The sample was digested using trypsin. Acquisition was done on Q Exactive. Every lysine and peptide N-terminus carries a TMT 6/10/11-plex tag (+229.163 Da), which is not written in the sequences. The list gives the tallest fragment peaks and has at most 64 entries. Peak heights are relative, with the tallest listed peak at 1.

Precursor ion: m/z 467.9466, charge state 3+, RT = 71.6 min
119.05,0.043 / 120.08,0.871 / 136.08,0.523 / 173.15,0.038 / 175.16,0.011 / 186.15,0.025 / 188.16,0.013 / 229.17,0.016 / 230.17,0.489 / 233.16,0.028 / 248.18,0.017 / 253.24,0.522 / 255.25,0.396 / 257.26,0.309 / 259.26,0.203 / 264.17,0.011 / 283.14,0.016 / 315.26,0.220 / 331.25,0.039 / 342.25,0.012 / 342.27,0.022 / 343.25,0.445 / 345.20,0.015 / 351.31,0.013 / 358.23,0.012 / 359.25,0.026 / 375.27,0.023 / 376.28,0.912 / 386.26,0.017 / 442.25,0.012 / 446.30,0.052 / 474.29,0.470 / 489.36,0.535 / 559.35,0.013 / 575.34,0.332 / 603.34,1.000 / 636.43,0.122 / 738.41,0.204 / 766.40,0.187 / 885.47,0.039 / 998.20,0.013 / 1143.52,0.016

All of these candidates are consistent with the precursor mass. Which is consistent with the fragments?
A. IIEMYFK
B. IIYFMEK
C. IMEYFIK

Option C, IMEYFIK. b and y ion matches: 2 for A, 2 for B and 7 for C.

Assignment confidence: 99%
Peak annotations: Imm-F (120.08); Imm-Y (136.08); whole tag (230.17); a1+ (315.26); b1+ (343.25); y1-NH3+ (359.25); y1+ (376.28); a2+ (446.30); b2+ (474.29); y2+ (489.36); a3+ (575.34); b3+ (603.34); y3+ (636.43); a4+ (738.41); b4+ (766.40)